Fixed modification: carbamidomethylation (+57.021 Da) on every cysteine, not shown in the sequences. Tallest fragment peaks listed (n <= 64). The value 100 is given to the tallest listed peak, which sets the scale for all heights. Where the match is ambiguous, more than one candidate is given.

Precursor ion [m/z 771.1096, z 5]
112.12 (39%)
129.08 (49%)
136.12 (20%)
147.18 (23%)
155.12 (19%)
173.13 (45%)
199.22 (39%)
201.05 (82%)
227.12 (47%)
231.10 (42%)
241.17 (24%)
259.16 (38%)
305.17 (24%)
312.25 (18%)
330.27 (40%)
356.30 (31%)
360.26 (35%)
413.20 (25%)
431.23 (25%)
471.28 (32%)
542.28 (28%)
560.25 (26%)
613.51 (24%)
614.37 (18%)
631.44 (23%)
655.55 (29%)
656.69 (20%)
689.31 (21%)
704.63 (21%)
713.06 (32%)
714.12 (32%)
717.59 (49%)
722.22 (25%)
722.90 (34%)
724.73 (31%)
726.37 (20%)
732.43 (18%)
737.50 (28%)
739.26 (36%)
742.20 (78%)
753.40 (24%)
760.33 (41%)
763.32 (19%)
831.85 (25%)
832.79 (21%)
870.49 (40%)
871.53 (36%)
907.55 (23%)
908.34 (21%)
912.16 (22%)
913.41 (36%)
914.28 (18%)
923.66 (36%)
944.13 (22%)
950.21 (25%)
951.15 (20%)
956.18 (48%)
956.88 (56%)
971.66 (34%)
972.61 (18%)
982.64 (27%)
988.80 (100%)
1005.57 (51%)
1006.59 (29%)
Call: unassigned

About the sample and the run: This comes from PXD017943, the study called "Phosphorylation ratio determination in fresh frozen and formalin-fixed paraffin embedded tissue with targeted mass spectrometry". Origin (species): Homo sapiens. The measurements were made on Orbitrap Fusion Lumos. Fragment m/z values are accurate only to about 0.5.